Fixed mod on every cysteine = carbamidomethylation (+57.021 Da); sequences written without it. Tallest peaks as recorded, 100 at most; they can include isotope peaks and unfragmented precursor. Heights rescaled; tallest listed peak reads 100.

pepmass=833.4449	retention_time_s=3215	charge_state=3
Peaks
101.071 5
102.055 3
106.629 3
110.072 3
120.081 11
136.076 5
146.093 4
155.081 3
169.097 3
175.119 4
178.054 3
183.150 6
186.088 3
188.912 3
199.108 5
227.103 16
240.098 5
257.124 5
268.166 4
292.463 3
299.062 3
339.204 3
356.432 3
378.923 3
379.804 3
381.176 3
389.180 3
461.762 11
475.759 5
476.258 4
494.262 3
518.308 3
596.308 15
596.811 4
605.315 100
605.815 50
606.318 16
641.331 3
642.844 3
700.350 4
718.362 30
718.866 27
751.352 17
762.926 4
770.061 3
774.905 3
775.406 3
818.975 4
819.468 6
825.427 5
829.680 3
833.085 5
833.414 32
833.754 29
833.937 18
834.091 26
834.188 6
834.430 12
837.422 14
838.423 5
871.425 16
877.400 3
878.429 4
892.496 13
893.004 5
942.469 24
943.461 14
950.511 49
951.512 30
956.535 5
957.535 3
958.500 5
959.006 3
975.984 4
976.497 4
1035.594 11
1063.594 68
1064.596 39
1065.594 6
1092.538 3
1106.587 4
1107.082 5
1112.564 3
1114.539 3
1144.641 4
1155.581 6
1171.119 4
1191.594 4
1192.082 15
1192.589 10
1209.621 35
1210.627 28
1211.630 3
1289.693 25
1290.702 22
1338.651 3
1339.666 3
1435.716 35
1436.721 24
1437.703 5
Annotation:
175.119,y1 +R
641.331,y5
871.425,y7 +TE
942.469,y8 +A
1112.564,y10 +GI
1209.621,y11 +P
605.315,y11++
1435.716,y13 +PE
718.362,y13++
774.905,y14++ +I
837.422,b7
950.511,b8 +L
475.759,b8++
1063.594,b9 +I
1289.693,b11 +PE
596.308,y11-H2O++
1035.594,a9
155.081,int. PG
199.108,int. PE-CO
227.103,int. PE
268.166,int. PGI
339.204,int. PGIA
381.176,int. PEPG
494.262,int. PEPGI
102.055,Imm-E
110.072,Imm-H
120.081,Imm-F
476.258,b8++ M+1
596.811,y11-H2O++ M+1
605.815,y11++ M+1
606.318,y11++ M+2
718.866,y13++ M+1
775.406,y14++ M+1
838.423,b7 M+1
951.512,b8 M+1
1064.596,b9 M+1
1065.594,b9 M+2
1210.627,y11 M+1
1211.630,y11 M+2
1290.702,b11 M+1
1436.721,y13 M+1
Match: GFRFESILIPEPGIATEELHSR
Confidence: very likely
Mods: none
Chemical formula: C113H176N30O34
Calculated monoisotopic mass: 2497.2965 Da
Precursor mass error: +6.5 ppm
Intensity explained: 66%
Species: Homo sapiens
Order taken from the database: G1-I7, P10-E11, G13-I14, T16-E17, E18-S21

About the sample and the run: Origin (species): Homo sapiens. The sample: strain: U2OS; material: cells; method: Q Exactive HF; fraction: F5. Proteins were subjected to digestion with trypsin. For these spectra the fragmentation method was HCD.